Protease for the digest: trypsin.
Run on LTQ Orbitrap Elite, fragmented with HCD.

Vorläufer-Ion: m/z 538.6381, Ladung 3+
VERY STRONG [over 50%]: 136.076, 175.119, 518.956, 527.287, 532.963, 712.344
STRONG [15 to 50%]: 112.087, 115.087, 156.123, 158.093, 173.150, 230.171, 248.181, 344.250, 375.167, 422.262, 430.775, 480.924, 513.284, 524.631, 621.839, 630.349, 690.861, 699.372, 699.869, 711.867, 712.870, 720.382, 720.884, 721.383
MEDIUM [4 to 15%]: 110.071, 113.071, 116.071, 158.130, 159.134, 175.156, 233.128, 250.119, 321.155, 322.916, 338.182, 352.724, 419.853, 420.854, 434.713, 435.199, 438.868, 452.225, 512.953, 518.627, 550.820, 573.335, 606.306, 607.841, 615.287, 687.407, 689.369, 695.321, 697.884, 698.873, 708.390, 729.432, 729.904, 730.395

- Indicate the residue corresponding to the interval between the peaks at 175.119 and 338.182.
  Observed 163.063, residue mass 163.063, matched to tyrosine (Y).

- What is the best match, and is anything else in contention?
  (tmt)-RGFRRPYNYR (high)

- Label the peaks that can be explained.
  y5	712.344
parent-NH3(3+)	532.963
y1	175.119
imm. Y	136.076
cleaved tag	230.171
imm. R-NH3	112.087
y1-NH3	158.093
PYN internal	375.167
b8-NH3(2+)	630.349
y9-NH3(2+)	606.306
b3-NH3	573.335
y3-NH3	435.199
b4-NH3	729.432
y3	452.225
y2-NH3	321.155
y4	615.287
y2	338.182
y5-NH3	695.321

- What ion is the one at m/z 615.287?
  m/z 615.287, ion y4, the last 4 residues (YNYR), charge 1+.

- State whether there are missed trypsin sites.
  2; cleavage was missed after R1 and R4.

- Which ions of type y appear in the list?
  y1, y2, y3, y4 and y5.

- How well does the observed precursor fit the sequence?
  The mass error is +1.4 ppm, as the calculated m/z is 538.6373.